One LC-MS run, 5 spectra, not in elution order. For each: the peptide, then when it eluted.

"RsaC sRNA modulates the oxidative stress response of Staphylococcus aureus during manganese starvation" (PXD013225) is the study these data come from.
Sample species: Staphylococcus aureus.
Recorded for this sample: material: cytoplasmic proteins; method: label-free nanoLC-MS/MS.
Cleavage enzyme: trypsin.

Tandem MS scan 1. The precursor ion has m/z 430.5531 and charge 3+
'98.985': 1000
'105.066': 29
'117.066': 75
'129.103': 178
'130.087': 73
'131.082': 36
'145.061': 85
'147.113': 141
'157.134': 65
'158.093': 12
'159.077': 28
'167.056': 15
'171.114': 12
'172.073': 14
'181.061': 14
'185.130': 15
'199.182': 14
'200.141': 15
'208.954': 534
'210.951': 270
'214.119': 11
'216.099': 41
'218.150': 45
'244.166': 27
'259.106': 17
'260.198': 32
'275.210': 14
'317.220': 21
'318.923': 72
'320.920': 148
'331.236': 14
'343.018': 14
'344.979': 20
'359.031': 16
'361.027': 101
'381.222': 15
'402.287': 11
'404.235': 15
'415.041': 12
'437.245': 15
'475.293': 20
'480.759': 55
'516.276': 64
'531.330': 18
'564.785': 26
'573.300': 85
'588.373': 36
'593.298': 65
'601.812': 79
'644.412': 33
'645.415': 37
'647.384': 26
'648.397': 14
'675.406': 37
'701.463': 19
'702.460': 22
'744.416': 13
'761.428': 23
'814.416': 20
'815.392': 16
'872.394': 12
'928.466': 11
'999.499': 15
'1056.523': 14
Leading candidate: SGNASQREELAK (confidence 0.99)
Peak identities:
'98.985': 1000 (?)
'105.066': 29 (?)
'117.066': 75 (a2)
'129.103': 178 (y1-H2O)
'130.087': 73 (y1-NH3)
'131.082': 36 (?)
'145.061': 85 (b2)
'147.113': 141 (y1)
'157.134': 65 (?)
'158.093': 12 (?)
'159.077': 28 (?)
'167.056': 15 (?)
'171.114': 12 (?)
'172.073': 14 (?)
'181.061': 14 (?)
'185.130': 15 (?)
'199.182': 14 (?)
'200.141': 15 (y2-H2O)
'208.954': 534 (?)
'210.951': 270 (?)
'214.119': 11 (?)
'216.099': 41 (?)
'218.150': 45 (y2)
'244.166': 27 (?)
'259.106': 17 (b3)
'260.198': 32 (?)
'275.210': 14 (?)
'317.220': 21 (?)
'318.923': 72 (?)
'320.920': 148 (?)
'331.236': 14 (y3)
'343.018': 14 (?)
'344.979': 20 (?)
'359.031': 16 (?)
'361.027': 101 (?)
'381.222': 15 (?)
'402.287': 11 (?)
'404.235': 15 (?)
'415.041': 12 (?)
'437.245': 15 (y7^2)
'475.293': 20 (?)
'480.759': 55 (y8^2)
'516.276': 64 (y9^2)
'531.330': 18 (?)
'564.785': 26 (y10-NH3^2)
'573.300': 85 (y10^2)
'588.373': 36 (?)
'593.298': 65 (y11-NH3^2)
'601.812': 79 (y11^2)
'644.412': 33 (?)
'645.415': 37 (?)
'647.384': 26 (?)
'648.397': 14 (?)
'675.406': 37 (?)
'701.463': 19 (?)
'702.460': 22 (?)
'744.416': 13 (?)
'761.428': 23 (?)
'814.416': 20 (?)
'815.392': 16 (?)
'872.394': 12 (?)
'928.466': 11 (?)
'999.499': 15 (?)
'1056.523': 14 (?)
Elution time: 28.1 minutes

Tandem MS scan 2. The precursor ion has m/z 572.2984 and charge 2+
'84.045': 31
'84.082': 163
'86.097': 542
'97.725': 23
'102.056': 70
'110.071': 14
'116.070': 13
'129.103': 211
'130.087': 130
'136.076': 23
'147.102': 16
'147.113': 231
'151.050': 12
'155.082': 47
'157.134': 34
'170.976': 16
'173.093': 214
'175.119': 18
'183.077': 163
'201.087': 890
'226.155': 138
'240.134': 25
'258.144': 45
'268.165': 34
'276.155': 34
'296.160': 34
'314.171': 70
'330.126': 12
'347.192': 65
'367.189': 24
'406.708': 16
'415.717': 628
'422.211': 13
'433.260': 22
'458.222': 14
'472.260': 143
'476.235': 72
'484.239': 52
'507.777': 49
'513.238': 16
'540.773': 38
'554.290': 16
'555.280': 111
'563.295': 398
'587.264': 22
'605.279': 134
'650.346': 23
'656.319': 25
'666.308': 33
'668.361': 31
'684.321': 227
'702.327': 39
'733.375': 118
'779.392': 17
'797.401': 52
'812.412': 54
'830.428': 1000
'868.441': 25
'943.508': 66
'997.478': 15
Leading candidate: EALPKEEAEK (confidence 0.99)
Peak identities:
'84.045': 31 (Imm-E-H2O)
'84.082': 163 (Imm-K-NH3)
'86.097': 542 (Imm-L/I)
'97.725': 23 (?)
'102.056': 70 (a1)
'110.071': 14 (?)
'116.070': 13 (?)
'129.103': 211 (y1-H2O)
'130.087': 130 (y1-NH3)
'136.076': 23 (?)
'147.102': 16 (?)
'147.113': 231 (y1)
'151.050': 12 (?)
'155.082': 47 (?)
'157.134': 34 (?)
'170.976': 16 (?)
'173.093': 214 (a2)
'175.119': 18 (?)
'183.077': 163 (b2-H2O)
'201.087': 890 (b2)
'226.155': 138 (internal-PK)
'240.134': 25 (?)
'258.144': 45 (y2-H2O)
'268.165': 34 (?)
'276.155': 34 (y2)
'296.160': 34 (b3-H2O)
'314.171': 70 (b3)
'330.126': 12 (?)
'347.192': 65 (y3)
'367.189': 24 (y6^2)
'406.708': 16 (y7-H2O^2)
'415.717': 628 (y7^2)
'422.211': 13 (?)
'433.260': 22 (?)
'458.222': 14 (y4-H2O)
'472.260': 143 (y8^2)
'476.235': 72 (y4)
'484.239': 52 (internal-PKEE)
'507.777': 49 (y9^2)
'513.238': 16 (?)
'540.773': 38 (?)
'554.290': 16 (?)
'555.280': 111 (internal-PKEEA)
'563.295': 398 (prec-H2O^2)
'587.264': 22 (y5-H2O)
'605.279': 134 (y5)
'650.346': 23 (b6-H2O)
'656.319': 25 (?)
'666.308': 33 (?)
'668.361': 31 (b6)
'684.321': 227 (internal-PKEEAE)
'702.327': 39 (?)
'733.375': 118 (y6)
'779.392': 17 (b7-H2O)
'797.401': 52 (b7)
'812.412': 54 (y7-H2O)
'830.428': 1000 (y7)
'868.441': 25 (b8)
'943.508': 66 (y8)
'997.478': 15 (b9)
Elution time: 37.3 minutes

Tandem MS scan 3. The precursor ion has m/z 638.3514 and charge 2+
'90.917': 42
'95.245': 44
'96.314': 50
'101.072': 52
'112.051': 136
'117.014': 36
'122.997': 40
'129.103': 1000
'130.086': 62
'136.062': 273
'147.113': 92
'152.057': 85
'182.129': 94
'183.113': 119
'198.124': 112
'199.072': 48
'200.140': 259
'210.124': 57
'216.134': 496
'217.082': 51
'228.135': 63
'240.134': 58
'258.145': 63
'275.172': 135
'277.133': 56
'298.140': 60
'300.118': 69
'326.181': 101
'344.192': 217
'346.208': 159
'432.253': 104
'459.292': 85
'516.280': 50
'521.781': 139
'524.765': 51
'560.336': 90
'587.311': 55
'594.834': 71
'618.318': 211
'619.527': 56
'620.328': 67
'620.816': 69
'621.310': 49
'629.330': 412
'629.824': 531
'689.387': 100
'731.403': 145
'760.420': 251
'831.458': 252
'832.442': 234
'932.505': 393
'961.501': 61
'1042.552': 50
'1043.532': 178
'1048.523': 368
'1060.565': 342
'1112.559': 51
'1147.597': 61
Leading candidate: SKQTAAETLAQK (confidence 0.99)
Peak identities:
'90.917': 42 (?)
'95.245': 44 (?)
'96.314': 50 (?)
'101.072': 52 (Imm-Q)
'112.051': 136 (?)
'117.014': 36 (?)
'122.997': 40 (?)
'129.103': 1000 (y1-H2O)
'130.086': 62 (y1-NH3)
'136.062': 273 (?)
'147.113': 92 (y1)
'152.057': 85 (?)
'182.129': 94 (?)
'183.113': 119 (?)
'198.124': 112 (b2-H2O)
'199.072': 48 (?)
'200.140': 259 (?)
'210.124': 57 (?)
'216.134': 496 (b2)
'217.082': 51 (?)
'228.135': 63 (?)
'240.134': 58 (?)
'258.145': 63 (y2-NH3)
'275.172': 135 (y2)
'277.133': 56 (?)
'298.140': 60 (?)
'300.118': 69 (?)
'326.181': 101 (b3-H2O)
'344.192': 217 (b3)
'346.208': 159 (y3)
'432.253': 104 (?)
'459.292': 85 (y4)
'516.280': 50 (b5)
'521.781': 139 (y10-H2O^2)
'524.765': 51 (?)
'560.336': 90 (y5)
'587.311': 55 (b6)
'594.834': 71 (y11^2)
'618.318': 211 (?)
'619.527': 56 (?)
'620.328': 67 (?)
'620.816': 69 (?)
'621.310': 49 (?)
'629.330': 412 (?)
'629.824': 531 (?)
'689.387': 100 (y6)
'731.403': 145 (?)
'760.420': 251 (y7)
'831.458': 252 (y8)
'832.442': 234 (?)
'932.505': 393 (y9)
'961.501': 61 (?)
'1042.552': 50 (y10-H2O)
'1043.532': 178 (y10-NH3)
'1048.523': 368 (?)
'1060.565': 342 (y10)
'1112.559': 51 (b11-NH3)
'1147.597': 61 (?)
Further peaks fit a co-eluting peptide: QVSETLGEERK, 2+, precursor 638.33. Ions: b2 228.135, y3 432.253, y5 618.318, y6 731.403, y8 961.501, y9 1048.523, y10 1147.597
Elution time: 41.8 minutes

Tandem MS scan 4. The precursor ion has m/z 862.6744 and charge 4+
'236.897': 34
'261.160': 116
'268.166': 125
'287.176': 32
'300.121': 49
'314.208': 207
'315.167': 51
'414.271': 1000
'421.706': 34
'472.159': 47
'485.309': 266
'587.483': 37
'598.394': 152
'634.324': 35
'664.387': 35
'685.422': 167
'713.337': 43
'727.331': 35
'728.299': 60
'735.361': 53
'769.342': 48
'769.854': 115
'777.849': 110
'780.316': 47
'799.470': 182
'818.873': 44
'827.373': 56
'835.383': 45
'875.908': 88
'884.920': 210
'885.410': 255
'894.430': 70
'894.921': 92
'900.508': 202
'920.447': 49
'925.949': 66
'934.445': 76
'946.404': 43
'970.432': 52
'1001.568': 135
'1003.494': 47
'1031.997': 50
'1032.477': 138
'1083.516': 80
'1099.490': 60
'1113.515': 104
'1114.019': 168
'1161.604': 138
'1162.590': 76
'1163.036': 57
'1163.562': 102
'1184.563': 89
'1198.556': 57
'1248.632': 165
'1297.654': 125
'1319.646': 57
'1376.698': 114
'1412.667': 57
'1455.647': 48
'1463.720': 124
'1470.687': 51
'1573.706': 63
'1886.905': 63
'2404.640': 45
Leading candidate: TIVFNTNHQELDGSETVVSGASC(cam)TTNSLAPVAK (confidence 0.99)
Peak identities:
'236.897': 34 (?)
'261.160': 116 (?)
'268.166': 125 (internal-APV)
'287.176': 32 (?)
'300.121': 49 (?)
'314.208': 207 (b3)
'315.167': 51 (internal-NSL)
'414.271': 1000 (y4)
'421.706': 34 (?)
'472.159': 47 (?)
'485.309': 266 (y5)
'587.483': 37 (?)
'598.394': 152 (y6)
'634.324': 35 (?)
'664.387': 35 (?)
'685.422': 167 (y7)
'713.337': 43 (?)
'727.331': 35 (?)
'728.299': 60 (?)
'735.361': 53 (b13^2)
'769.342': 48 (?)
'769.854': 115 (b14-H2O^2)
'777.849': 110 (?)
'780.316': 47 (?)
'799.470': 182 (y8)
'818.873': 44 (?)
'827.373': 56 (?)
'835.383': 45 (?)
'875.908': 88 (?)
'884.920': 210 (b16-H2O^2)
'885.410': 255 (b16-NH3^2)
'894.430': 70 (?)
'894.921': 92 (?)
'900.508': 202 (y9)
'920.447': 49 (?)
'925.949': 66 (?)
'934.445': 76 (b17-H2O^2)
'946.404': 43 (?)
'970.432': 52 (?)
'1001.568': 135 (y10)
'1003.494': 47 (?)
'1031.997': 50 (?)
'1032.477': 138 (?)
'1083.516': 80 (?)
'1099.490': 60 (?)
'1113.515': 104 (?)
'1114.019': 168 (?)
'1161.604': 138 (y11)
'1162.590': 76 (?)
'1163.036': 57 (?)
'1163.562': 102 (?)
'1184.563': 89 (b10)
'1198.556': 57 (?)
'1248.632': 165 (y12)
'1297.654': 125 (b11)
'1319.646': 57 (y13)
'1376.698': 114 (y14)
'1412.667': 57 (b12)
'1455.647': 48 (?)
'1463.720': 124 (y15)
'1470.687': 51 (?)
'1573.706': 63 (?)
'1886.905': 63 (?)
'2404.640': 45 (?)
Elution time: 118.9 minutes

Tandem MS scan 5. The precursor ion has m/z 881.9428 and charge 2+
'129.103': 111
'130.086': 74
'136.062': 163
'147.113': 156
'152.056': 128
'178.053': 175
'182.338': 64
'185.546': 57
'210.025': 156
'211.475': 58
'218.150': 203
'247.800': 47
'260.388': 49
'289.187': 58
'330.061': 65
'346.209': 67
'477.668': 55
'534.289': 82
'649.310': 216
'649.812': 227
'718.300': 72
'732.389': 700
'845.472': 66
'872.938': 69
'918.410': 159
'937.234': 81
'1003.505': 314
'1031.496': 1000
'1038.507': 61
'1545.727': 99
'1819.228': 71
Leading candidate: ARSC(cam)NESIIPTSTGAAK (confidence 0.99)
Peak identities:
'129.103': 111 (y1-H2O)
'130.086': 74 (y1-NH3)
'136.062': 163 (?)
'147.113': 156 (y1)
'152.056': 128 (?)
'178.053': 175 (?)
'182.338': 64 (?)
'185.546': 57 (?)
'210.025': 156 (?)
'211.475': 58 (?)
'218.150': 203 (y2)
'247.800': 47 (?)
'260.388': 49 (?)
'289.187': 58 (y3)
'330.061': 65 (?)
'346.209': 67 (y4)
'477.668': 55 (?)
'534.289': 82 (y6)
'649.310': 216 (?)
'649.812': 227 (b12-H2O^2)
'718.300': 72 (b6)
'732.389': 700 (y8)
'845.472': 66 (y9)
'872.938': 69 (prec-H2O^2)
'918.410': 159 (b8)
'937.234': 81 (?)
'1003.505': 314 (a9)
'1031.496': 1000 (b9)
'1038.507': 61 (?)
'1545.727': 99 (b15)
'1819.228': 71 (?)
Elution time: 70.0 minutes